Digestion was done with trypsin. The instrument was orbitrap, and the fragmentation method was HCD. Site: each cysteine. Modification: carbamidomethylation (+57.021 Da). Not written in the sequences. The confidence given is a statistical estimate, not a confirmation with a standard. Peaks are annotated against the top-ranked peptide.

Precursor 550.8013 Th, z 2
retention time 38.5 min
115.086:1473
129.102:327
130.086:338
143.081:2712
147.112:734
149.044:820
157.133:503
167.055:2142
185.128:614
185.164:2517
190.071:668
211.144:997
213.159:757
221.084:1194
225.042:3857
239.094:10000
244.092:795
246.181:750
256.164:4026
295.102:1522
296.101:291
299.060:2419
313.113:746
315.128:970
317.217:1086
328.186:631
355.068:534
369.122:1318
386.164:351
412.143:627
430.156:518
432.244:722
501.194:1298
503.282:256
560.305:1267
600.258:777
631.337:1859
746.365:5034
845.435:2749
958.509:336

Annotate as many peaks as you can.
ion	m/z
a2	115.086
y1-H2O	129.102
y1-NH3	130.086
b2	143.081
y1	147.112
int. DAG	244.092
y2	246.181
b3	256.164
int. DAGA	315.128
y3	317.217
int. LVD	328.186
y4	432.244
y5	503.282
y6	560.305
y7	631.337
y8	746.365
y9	845.435
y10	958.509

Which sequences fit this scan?
AALVDAGADAVK
Assignment confidence: confident
Also possible: -

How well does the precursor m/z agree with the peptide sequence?
m/z calculated: 550.8009. Resulting error: +0.6 ppm.

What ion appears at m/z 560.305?
The signal at m/z 560.305 corresponds to y6, namely the last 6 residues (GADAVK), charge 1+.

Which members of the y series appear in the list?
y1, y2, y3, y4, y5, y6, y7, y8, y9 and y10.

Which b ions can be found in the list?
b2 and b3.